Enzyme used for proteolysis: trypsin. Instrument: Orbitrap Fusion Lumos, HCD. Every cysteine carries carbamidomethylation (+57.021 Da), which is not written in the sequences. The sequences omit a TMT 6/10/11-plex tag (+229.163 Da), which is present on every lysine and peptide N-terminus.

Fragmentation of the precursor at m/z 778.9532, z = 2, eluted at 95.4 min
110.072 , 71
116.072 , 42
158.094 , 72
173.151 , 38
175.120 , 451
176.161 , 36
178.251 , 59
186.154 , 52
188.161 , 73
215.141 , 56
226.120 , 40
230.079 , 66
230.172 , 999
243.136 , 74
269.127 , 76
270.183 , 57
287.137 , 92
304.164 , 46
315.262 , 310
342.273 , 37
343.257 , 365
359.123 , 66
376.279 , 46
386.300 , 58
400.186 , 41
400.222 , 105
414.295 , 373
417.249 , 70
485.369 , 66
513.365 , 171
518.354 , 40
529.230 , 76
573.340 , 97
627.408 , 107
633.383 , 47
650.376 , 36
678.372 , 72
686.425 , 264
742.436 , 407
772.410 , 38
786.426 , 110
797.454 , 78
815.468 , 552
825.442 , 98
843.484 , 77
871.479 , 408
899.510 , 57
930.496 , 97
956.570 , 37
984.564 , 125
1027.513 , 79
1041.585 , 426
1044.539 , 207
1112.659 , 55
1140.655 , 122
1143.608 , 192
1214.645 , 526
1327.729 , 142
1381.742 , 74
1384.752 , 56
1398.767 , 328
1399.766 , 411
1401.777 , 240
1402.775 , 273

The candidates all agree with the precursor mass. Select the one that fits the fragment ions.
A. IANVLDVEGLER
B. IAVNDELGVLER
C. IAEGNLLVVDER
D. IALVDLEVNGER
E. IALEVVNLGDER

It is B, IAVNDELGVLER.

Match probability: 99%
Peak identities:
y1-NH3+	158.094
y1+	175.120
int EL-CO	215.141
int ND	230.079
intact tag	230.172
int EL	243.136
int LGV	270.183
y2-NH3+	287.137
y2+	304.164
a1+	315.262
b1+	343.257
int NDE	359.123
a2+	386.300
int AVND	400.186
y3-NH3+	400.222
b2+	414.295
y3+	417.249
a3+	485.369
b3+	513.365
y5+	573.340
b4+	627.408
y6+	686.425
b5+	742.436
y7-H2O+	797.454
y7+	815.468
a6+	843.484
b6+	871.479
y8+	930.496
a7+	956.570
b7+	984.564
y9-NH3+	1027.513
b8+	1041.585
y9+	1044.539
a9+	1112.659
b9+	1140.655
y10+	1143.608
y11+	1214.645